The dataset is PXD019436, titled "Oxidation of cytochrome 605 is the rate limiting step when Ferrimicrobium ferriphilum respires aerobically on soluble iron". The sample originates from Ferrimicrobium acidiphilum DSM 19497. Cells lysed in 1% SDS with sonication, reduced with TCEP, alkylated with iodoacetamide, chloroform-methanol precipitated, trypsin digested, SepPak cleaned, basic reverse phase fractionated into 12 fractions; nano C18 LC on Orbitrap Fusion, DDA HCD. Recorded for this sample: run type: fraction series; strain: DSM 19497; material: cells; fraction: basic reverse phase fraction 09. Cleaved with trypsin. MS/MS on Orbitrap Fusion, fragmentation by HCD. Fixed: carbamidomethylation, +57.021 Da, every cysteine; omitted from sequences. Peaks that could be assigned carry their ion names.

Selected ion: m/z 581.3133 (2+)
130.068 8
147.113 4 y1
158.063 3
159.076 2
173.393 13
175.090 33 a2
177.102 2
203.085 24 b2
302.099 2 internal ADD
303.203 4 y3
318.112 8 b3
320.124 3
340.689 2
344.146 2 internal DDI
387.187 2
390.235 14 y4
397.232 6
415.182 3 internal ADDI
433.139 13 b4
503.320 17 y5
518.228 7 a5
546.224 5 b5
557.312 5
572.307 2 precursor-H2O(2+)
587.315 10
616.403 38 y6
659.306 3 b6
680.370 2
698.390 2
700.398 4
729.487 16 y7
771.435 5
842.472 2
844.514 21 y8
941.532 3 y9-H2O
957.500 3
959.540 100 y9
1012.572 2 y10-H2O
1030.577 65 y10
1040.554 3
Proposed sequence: MADDILLSGVK
Confidence: 99%
Calculated monoisotopic mass: 1160.6111 Da; Explained intensity: 84%; Backbone bonds with an ion: 9 of 10; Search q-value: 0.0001; Protein's organism: Ferrimicrobium acidiphilum; Measured neutral mass: 1160.612 Da; Order not fixed by the main ion series: G9-V10